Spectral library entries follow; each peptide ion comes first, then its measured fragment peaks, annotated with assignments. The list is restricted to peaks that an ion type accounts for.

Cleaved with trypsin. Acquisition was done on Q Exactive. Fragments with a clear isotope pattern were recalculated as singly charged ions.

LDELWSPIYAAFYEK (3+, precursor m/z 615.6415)
120.080 411 immonium F
129.102 246 y1-H2O
130.065 225 y2-NH3++
130.086 156 y1-NH3
136.075 999 immonium Y
147.112 201 y1
159.091 285 immonium W
183.148 270 PI-CO internal
201.122 112 a2
207.112 110 YA-CO internal
211.142 75 PI internal
219.112 32 AF internal
229.117 165 b2
235.106 90 YA internal
245.076 108 DE internal
258.145 163 y2-H2O
276.154 98 y2
290.147 44 AAF internal
293.111 52 YE internal
298.176 42 SPI internal
306.143 35 YAA internal
311.138 38 FY internal
358.160 243 b3
382.176 42 AFY internal
439.216 112 y3
471.241 63 b4
586.285 83 y4
657.318 266 b5
726.335 83 b6-H2O
728.356 259 y6
744.349 91 b6
891.415 446 y7
1004.495 53 y8
Confidence: high

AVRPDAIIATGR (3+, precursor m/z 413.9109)
112.087 65 immonium R-NH3
143.118 69 a2
145.096 21 AT-CO internal
155.081 33 AT-H2O internal
157.108 20 y1-H2O
157.133 66 AI-CO internal
158.092 178 y1-NH3
173.091 60 AT internal
175.118 234 y1
185.129 52 AI internal
215.112 108 y2-NH3
232.137 83 y2
250.153 34 y5-H2O++
284.123 17 PDA internal
316.161 100 y3-NH3
327.213 90 b3
333.187 305 y3
362.204 22 b7++
369.185 22 RPD internal
386.213 82 y4-H2O
387.198 39 y4-NH3
404.223 999 y4
499.295 28 y5-H2O
517.307 655 y5
539.290 972 b5
582.330 53 a6
610.326 946 b6
695.414 315 a7
723.410 497 b7
Confidence: high

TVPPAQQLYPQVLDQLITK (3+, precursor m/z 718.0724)
101.071 213 immonium Q
129.102 241 y1-H2O
130.086 107 y1-NH3
136.075 999 immonium Y
147.113 217 y1
173.128 706 a2
183.113 49 b2-H2O
201.123 270 b2
230.150 54 y2-H2O
248.160 211 y2
266.150 60 PPA internal
280.166 62 b3-H2O
297.156 43 PAQ internal
298.173 50 b3
325.186 185 PQV internal
357.176 155 LDQ internal
361.244 81 y3
394.209 201 PPAQ internal
470.264 92 LDQL internal
522.266 340 PPAQQ internal
553.296 69 PQVLD internal
602.387 112 y5
635.350 509 PPAQQL internal
830.497 391 y7
835.459 95 b8
929.566 283 y8
1137.651 110 y10-NH3
1154.673 599 y10
Confidence: high

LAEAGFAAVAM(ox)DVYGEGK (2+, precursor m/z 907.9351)
120.081 661 immonium F
129.102 304 y1-H2O
130.086 100 y1-NH3
136.076 311 immonium Y
143.117 99 AV-CO internal
147.112 170 y1
157.133 633 a2
171.112 136 AV internal
173.092 100 AE-CO internal
183.077 97 AE-H2O internal
185.128 999 b2
186.123 141 y2-H2O
201.087 390 AE internal
204.134 599 y2
242.149 218 AAV internal
258.108 177 EAG internal
272.123 367 AEA internal
276.134 318 AGF internal
314.167 529 b3
329.146 86 AEAG internal
334.104 87 AM(ox)D internal
347.171 303 AGFA internal
372.184 144 y4-H2O
390.197 564 y4
553.260 608 y5
652.328 195 y6
731.367 80 b8
767.349 157 y7
914.386 84 y8
921.424 427 y9-CH4SO
985.430 388 y9
1084.495 152 y10
1155.516 274 y11
1163.549 91 b12
1226.562 205 y12
Confidence: high

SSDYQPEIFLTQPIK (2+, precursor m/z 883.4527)
101.071 338 immonium Q
120.081 519 immonium F
129.102 285 y1-H2O
130.086 160 y1-NH3
136.075 999 immonium Y
147.076 71 a2
147.112 255 y1
157.060 136 b2-H2O
175.071 67 b2
183.148 142 PI-CO internal
187.143 312 LT-CO internal
197.128 81 LT-H2O internal
199.107 93 PE-CO internal
211.143 125 PI internal
215.138 251 LT internal
226.118 83 QP internal
227.101 208 PE internal
230.112 62 TQ internal
251.102 431 DY-CO internal
261.159 102 IF internal
272.087 394 b3-H2O
279.097 111 DY internal
290.097 632 b3
292.129 200 YQ internal
340.186 107 PEI internal
357.249 306 y3
407.154 90 DYQ internal
425.164 280 a4
453.159 143 b4
487.251 82 PEIF internal
581.218 70 b5
586.353 67 y5
699.434 70 y6
846.506 195 y7
1185.682 711 y10
Confidence: high